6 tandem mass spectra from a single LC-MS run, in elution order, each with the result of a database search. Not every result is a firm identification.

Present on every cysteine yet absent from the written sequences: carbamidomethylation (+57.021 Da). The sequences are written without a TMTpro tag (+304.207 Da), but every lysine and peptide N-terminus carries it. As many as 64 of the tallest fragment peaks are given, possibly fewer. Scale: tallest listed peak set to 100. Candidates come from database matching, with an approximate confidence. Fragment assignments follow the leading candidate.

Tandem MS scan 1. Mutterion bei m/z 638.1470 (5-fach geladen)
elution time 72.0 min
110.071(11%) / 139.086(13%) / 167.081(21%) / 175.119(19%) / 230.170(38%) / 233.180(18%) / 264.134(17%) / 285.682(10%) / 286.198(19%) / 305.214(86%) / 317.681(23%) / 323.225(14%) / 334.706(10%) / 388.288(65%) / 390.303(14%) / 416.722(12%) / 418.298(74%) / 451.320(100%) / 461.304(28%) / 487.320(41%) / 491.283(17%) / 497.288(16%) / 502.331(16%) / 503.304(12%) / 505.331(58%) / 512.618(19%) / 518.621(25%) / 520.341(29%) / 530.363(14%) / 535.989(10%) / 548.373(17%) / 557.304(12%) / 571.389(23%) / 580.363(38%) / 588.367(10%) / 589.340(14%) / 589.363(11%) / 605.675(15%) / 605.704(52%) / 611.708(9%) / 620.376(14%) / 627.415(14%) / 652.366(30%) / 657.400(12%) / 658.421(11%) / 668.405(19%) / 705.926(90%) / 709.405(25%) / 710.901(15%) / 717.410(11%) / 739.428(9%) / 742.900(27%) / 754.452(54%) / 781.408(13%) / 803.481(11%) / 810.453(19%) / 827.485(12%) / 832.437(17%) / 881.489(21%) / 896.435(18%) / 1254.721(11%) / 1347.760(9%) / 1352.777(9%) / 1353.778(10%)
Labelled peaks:
305.21 intact tag
390.30 a1
418.30 b1
451.32 y1
487.32 b2-H2O
502.33 SK-H2O internal
503.30 y8³⁺
505.33 b2
520.34 SK internal
530.36 PK internal
580.36 y2
588.37 b3-CH4SO
627.42 PPK internal
652.37 b3
657.40 y6²⁺
705.93 y7²⁺
709.41 y3
717.41 b4-CH4SO
742.90 b8-H3PO4²⁺
754.45 y8²⁺
781.41 b4
810.45 y4
832.44 b5-CH4SO
881.49 y5
896.44 b5
Likeliest peptide: LSM[Oxidation]EDSKS[Phospho]PPPKATEEK (favoured); LSM[Oxidation]EDS[Phospho]KSPPPKATEEK (outside chance)
From protein: Regulation of nuclear pre-mRNA domain-containing protein 1B (RPRD1B, Q9NQG5); Protein's organism: Homo sapiens

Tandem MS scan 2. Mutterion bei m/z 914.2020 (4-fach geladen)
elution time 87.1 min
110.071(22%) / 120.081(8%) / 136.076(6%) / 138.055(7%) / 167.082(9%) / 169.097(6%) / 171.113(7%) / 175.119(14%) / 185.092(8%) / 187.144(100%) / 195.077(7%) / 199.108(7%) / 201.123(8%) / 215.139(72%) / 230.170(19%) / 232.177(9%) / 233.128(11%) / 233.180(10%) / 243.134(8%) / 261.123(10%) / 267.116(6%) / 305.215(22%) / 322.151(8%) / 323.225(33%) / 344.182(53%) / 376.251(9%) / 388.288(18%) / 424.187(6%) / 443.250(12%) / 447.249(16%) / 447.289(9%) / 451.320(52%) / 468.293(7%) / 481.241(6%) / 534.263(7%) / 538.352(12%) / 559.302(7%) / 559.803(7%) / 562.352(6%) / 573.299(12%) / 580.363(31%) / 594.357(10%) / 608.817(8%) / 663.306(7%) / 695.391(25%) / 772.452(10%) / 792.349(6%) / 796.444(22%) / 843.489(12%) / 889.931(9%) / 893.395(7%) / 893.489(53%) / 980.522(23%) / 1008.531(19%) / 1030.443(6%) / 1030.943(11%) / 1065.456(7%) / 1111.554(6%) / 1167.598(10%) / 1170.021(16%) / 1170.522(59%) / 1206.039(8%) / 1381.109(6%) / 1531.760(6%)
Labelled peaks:
110.07 immonium H
136.08 immonium Y
305.22 intact tag
424.19 PYY internal
447.25 y5²⁺
451.32 y1
562.35 y2-H2O
580.36 y2
695.39 y3
796.44 y4
893.49 y5
980.52 y6
1531.76 y10
Likeliest peptide: TLEVVS[Phospho]PSQSVTGSAGHTPYYQSPTDEK (favoured)

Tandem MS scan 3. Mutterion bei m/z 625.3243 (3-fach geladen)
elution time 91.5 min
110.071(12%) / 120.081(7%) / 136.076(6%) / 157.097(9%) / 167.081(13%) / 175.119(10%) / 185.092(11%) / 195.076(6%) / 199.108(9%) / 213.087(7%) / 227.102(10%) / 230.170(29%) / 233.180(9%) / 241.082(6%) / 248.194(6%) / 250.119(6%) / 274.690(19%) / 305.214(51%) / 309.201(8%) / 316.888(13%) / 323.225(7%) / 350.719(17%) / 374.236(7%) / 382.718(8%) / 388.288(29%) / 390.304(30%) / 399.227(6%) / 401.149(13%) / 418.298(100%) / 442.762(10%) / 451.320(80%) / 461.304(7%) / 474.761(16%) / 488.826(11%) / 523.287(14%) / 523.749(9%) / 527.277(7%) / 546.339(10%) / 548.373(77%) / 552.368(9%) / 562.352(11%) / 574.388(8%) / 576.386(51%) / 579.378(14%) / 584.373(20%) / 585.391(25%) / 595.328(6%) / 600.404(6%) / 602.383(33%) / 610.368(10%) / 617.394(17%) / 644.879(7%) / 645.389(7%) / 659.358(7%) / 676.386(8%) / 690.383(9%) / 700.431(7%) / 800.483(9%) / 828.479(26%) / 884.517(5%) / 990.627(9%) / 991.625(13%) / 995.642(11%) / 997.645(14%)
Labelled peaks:
157.10 PS-CO internal
167.08 PS-H2O internal
185.09 PS internal
199.11 PE-CO internal
227.10 PE internal
274.69 y2²⁺
305.21 intact tag
309.20 y3-H3PO4²⁺
382.72 y4-H3PO4²⁺
390.30 a1
418.30 b1
451.32 y1
474.76 y6-H3PO4²⁺
523.75 y6²⁺
548.37 y2
574.39 a3
584.37 b3-H2O
602.38 b3
617.39 y3-H3PO4
800.48 a5
828.48 b5
Likeliest peptide: LPSPEPSM[Oxidation]S[Phospho]PK (secure)
Mods: oxidation on M8 and phosphorylation on S9; From protein: Centriolar coiled-coil protein of 110 kDa (CCP110, O43303); Protein's organism: Homo sapiens

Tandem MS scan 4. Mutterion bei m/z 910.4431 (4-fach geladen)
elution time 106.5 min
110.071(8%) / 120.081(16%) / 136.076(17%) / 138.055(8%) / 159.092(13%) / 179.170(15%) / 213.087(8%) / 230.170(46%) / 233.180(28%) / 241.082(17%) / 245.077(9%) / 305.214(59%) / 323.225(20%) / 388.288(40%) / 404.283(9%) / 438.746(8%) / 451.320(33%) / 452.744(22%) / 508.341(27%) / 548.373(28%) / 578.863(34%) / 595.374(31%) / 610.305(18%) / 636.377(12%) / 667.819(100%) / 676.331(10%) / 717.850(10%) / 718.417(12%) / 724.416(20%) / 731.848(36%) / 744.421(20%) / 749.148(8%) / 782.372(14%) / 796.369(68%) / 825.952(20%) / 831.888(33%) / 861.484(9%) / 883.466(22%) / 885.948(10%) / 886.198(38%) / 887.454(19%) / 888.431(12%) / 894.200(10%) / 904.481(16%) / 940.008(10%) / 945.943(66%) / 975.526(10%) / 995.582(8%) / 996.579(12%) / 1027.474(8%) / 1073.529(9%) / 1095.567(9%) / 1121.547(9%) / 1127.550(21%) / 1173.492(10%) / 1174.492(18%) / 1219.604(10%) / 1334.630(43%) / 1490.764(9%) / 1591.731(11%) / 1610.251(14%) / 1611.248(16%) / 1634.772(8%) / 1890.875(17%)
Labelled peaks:
120.08 immonium F
136.08 immonium Y
159.09 immonium W
245.08 ED internal
305.21 intact tag
451.32 y1
452.74 b6²⁺
508.34 y2
578.86 y5²⁺
595.37 y3
610.31 b8²⁺
636.38 y6²⁺
667.82 b9²⁺
718.42 b4
724.42 y4
731.85 b10²⁺
744.42 y8-H3PO4²⁺
796.37 b11²⁺
825.95 y9-H3PO4²⁺
831.89 b12²⁺
883.47 y10-H3PO4²⁺
885.95 precursor-H3PO4⁴⁺
886.20 precursor-H3PO4⁴⁺+i
887.45 b6-NH3
888.43 b13²⁺
904.48 b6
940.01 y11-H3PO4²⁺
945.94 b14²⁺
975.53 y12-H3PO4²⁺
1027.47 b15²⁺
1073.53 b7-NH3
1219.60 b8
1334.63 b9
1591.73 b11
1890.88 b14
Likeliest peptide: GRAEGEWEDQEALDYFS[Phospho]DKESGK (secure)
Mods: phosphorylation on S17; From protein: Bcl-2-associated transcription factor 1 (BCLAF1, Q9NYF8); Protein's organism: Homo sapiens

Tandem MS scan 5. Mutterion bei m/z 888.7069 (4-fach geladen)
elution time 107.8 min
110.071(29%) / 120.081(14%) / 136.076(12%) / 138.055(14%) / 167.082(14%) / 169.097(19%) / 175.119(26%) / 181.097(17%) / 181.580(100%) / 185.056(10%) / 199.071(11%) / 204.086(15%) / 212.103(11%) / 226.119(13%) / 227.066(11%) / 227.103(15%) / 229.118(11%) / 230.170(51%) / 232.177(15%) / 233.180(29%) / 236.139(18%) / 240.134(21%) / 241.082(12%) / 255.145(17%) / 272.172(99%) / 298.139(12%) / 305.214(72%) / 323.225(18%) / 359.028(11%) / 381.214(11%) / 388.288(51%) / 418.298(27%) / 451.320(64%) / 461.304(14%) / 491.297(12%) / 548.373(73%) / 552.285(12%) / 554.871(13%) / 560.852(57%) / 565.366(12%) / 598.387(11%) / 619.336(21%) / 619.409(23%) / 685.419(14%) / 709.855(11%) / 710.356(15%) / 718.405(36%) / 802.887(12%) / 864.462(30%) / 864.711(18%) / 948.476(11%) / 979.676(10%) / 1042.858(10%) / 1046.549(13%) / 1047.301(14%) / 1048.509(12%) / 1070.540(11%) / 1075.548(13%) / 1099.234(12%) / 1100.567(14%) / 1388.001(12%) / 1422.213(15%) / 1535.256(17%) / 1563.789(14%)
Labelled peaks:
110.07 immonium H
120.08 immonium F
175.12 y1
255.15 y2-NH3
272.17 y2
305.21 intact tag
418.30 b1
552.29 y9-H3PO4²⁺
565.37 b2
709.86 y12-H3PO4²⁺
710.36 y12-H3PO4²⁺+i
Likeliest peptide: LFLDHDKTLQTDSIDSFETQRT[Phospho]PR (favoured); LFLDHDKTLQTDSIDS[Phospho]FETQRTPR (outside chance); LFLDHDKTLQTDSIDSFET[Phospho]QRTPR (outside chance)
From protein: Retinoblastoma-associated protein (RB1, P06400); Protein's organism: Homo sapiens

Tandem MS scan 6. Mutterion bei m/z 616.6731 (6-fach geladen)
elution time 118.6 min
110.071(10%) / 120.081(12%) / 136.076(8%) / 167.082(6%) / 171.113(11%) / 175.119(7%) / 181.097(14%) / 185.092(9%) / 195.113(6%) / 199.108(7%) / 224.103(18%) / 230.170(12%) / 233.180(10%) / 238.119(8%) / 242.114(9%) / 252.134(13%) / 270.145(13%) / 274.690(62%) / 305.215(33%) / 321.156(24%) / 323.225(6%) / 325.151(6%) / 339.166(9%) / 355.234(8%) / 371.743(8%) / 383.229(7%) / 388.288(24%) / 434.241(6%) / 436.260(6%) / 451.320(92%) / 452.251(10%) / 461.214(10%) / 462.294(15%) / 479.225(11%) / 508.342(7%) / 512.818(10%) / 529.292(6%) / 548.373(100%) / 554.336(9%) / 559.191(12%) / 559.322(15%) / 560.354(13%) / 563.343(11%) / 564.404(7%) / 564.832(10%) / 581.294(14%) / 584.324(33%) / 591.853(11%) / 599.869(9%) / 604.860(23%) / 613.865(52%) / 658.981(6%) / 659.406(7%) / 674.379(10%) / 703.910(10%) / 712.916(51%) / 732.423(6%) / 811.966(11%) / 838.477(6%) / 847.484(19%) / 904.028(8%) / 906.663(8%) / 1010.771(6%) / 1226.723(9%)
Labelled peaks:
167.08 SP-H2O internal
171.11 TP-CO internal
181.10 TP-H2O internal
185.09 SP internal
195.11 PP internal
199.11 TP internal
224.10 PGS-H2O internal
242.11 PGS internal
252.13 PPG internal
270.15 PTA internal
274.69 y2²⁺
305.22 intact tag
339.17 SPPG internal
383.23 PTAI internal
451.32 y1
452.25 PPGSL internal
462.29 b3²⁺
512.82 b4²⁺
548.37 y2
554.34 b5-H2O²⁺
563.34 b5²⁺
564.83 y8²⁺
581.29 PPGSLE internal
604.86 b6-H2O²⁺
613.87 b6²⁺
659.41 y3-H2O
703.91 b8-H2O²⁺
712.92 b8²⁺
811.97 b10²⁺
838.48 b11-H2O²⁺
847.48 b11²⁺
904.03 b12²⁺
1226.72 b6
Likeliest peptide: KADTTTPTPTAILAPGS[Phospho]PASPPGSLEPK (uncertain); KADTTTPTPTAILAPGSPAS[Phospho]PPGSLEPK (uncertain)
From protein: Bromodomain-containing protein 2 (BRD2, P25440); Protein's organism: Homo sapiens

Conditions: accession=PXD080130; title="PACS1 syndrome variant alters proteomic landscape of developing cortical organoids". The sample analysed here came from Homo sapiens. Experimental condition: material: cortical organoids. Digestion: trypsin. Which instrument and fragmentation? Orbitrap Fusion Lumos and HCD.